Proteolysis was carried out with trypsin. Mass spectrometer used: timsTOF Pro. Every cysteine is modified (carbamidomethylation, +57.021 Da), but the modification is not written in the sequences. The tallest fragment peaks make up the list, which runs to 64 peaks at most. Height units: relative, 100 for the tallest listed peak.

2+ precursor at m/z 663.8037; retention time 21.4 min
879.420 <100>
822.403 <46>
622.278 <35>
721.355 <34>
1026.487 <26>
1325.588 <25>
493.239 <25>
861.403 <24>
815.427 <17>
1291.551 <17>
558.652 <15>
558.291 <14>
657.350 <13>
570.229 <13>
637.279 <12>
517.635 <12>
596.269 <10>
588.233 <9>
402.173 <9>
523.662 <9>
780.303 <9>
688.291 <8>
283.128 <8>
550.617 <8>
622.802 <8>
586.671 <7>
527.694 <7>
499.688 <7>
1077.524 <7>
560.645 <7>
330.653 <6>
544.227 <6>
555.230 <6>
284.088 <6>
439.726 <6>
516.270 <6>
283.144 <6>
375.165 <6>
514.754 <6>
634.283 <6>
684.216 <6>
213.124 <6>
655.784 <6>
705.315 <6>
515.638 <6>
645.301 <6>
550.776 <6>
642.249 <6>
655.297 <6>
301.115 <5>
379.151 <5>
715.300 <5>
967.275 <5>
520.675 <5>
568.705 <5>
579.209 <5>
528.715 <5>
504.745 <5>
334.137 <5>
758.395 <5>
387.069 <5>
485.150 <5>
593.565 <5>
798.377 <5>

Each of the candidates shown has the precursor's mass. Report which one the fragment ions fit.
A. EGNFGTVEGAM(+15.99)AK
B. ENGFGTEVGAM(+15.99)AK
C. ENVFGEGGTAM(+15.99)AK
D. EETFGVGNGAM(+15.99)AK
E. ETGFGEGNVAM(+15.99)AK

Option A. Matched ions (b and y): 8 for A, 6 for B, 0 for C, 1 for D and 0 for E.

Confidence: 99%
Assigned peaks: 493.239 [y5]; 622.278 [y6]; 721.355 [y7]; 822.403 [y8]; 879.420 [y9]; 1026.487 [y10]; 301.115 [b3]; 705.315 [b7]; 657.350 [y7-CH4SO]; 758.395 [y8-CH4SO]; 815.427 [y9-CH4SO]; 861.403 [y9-H2O]; 504.745 [y10-H2O²⁺]; 284.088 [b3-NH3]; 588.233 [b6-H2O]; 688.291 [b7-NH3]; 655.297 [precursor-NH3²⁺]